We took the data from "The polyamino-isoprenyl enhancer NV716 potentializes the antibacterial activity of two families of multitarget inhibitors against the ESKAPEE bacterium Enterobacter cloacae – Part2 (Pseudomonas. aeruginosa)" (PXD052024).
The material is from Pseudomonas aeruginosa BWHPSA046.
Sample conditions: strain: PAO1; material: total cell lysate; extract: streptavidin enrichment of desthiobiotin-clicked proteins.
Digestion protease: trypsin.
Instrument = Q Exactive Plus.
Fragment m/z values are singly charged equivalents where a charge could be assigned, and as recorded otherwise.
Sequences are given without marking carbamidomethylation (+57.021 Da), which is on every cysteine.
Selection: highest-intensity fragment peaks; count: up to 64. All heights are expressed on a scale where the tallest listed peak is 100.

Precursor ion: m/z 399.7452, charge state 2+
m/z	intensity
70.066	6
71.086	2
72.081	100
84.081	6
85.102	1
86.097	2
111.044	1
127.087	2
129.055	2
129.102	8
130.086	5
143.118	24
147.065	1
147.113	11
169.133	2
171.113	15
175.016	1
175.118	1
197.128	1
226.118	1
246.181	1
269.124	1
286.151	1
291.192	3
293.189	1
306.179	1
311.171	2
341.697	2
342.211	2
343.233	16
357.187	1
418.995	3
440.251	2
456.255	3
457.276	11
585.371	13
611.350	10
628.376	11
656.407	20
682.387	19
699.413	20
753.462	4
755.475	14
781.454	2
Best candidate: VAK[Carbamyl]NPVK
Probability correct: 90%
Explained intensity: 79%
Backbone bonds with an ion: 6 of 6
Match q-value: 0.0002
Organism: Pseudomonas aeruginosa
Neutral mass: 797.476 Da
Order not fixed by the main ion series: none
Explained peaks:
mz,ion
70.066,immonium P
72.081,immonium V
84.081,immonium K-NH3
129.102,y1-H2O
130.086,y1-NH3
143.118,a2
147.113,y1
169.133,int PV-CO
171.113,b2
197.128,int PV
246.181,y2
286.151,int K[Carbamyl]N
306.179,y5-NH3²⁺
311.171,int NPV
341.697,y6-NH3²⁺
342.211,b3
343.233,y3
357.187,int AK[Carbamyl]N
440.251,y4-NH3
456.255,b4
457.276,y4
611.350,y5-NH3
628.376,y5
682.387,y6-NH3
699.413,y6